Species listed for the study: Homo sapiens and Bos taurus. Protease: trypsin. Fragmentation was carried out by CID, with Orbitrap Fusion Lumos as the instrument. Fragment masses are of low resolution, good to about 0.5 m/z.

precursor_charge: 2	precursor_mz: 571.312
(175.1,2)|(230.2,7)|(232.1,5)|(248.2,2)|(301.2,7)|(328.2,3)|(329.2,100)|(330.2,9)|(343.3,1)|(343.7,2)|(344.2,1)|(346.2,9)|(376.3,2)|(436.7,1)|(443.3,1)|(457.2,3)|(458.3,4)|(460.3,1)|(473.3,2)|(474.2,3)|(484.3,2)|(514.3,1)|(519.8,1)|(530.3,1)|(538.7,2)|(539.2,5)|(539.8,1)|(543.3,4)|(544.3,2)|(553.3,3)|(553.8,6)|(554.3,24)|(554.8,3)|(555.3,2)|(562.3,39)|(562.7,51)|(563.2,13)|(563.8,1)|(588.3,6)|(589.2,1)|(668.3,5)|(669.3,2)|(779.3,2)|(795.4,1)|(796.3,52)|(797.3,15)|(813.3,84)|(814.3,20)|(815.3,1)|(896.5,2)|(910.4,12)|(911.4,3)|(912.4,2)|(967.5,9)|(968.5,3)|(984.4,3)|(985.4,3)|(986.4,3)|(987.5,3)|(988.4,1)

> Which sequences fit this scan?
1. [TMT6plex]-AEASPQPGR - 95%

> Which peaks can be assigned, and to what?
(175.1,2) [y1]|(230.2,7) [unknown]|(232.1,5) [y2]|(248.2,2) [unknown]|(301.2,7) [b1]|(328.2,3) [unknown]|(329.2,100) [y3]|(330.2,9) [unknown]|(343.3,1) [unknown]|(343.7,2) [unknown]|(344.2,1) [unknown]|(346.2,9) [unknown]|(376.3,2) [unknown]|(436.7,1) [unknown]|(443.3,1) [unknown]|(457.2,3) [y4]|(458.3,4) [unknown]|(460.3,1) [unknown]|(473.3,2) [a3]|(474.2,3) [unknown]|(484.3,2) [unknown]|(514.3,1) [unknown]|(519.8,1) [unknown]|(530.3,1) [unknown]|(538.7,2) [unknown]|(539.2,5) [unknown]|(539.8,1) [unknown]|(543.3,4) [unknown]|(544.3,2) [unknown]|(553.3,3) [unknown]|(553.8,6) [unknown]|(554.3,24) [y5]|(554.8,3) [unknown]|(555.3,2) [unknown]|(562.3,39) [unknown]|(562.7,51) [p-H2O^2]|(563.2,13) [unknown]|(563.8,1) [unknown]|(588.3,6) [b4]|(589.2,1) [b4+i]|(668.3,5) [b5-NH3]|(669.3,2) [b5-NH3+i]|(779.3,2) [unknown]|(795.4,1) [b6-H2O]|(796.3,52) [b6-NH3]|(797.3,15) [b6-NH3+i]|(813.3,84) [b6]|(814.3,20) [b6+i]|(815.3,1) [unknown]|(896.5,2) [unknown]|(910.4,12) [b7]|(911.4,3) [b7+i]|(912.4,2) [unknown]|(967.5,9) [b8]|(968.5,3) [b8+i]|(984.4,3) [unknown]|(985.4,3) [unknown]|(986.4,3) [unknown]|(987.5,3) [unknown]|(988.4,1) [unknown]

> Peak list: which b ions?
b1, b4, b6, b7 and b8.

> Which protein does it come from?
E3 ubiquitin-protein ligase RNF126 (RNF126, Q0II22, Bos taurus), residues 2 to 10 (shared; other genes: 1).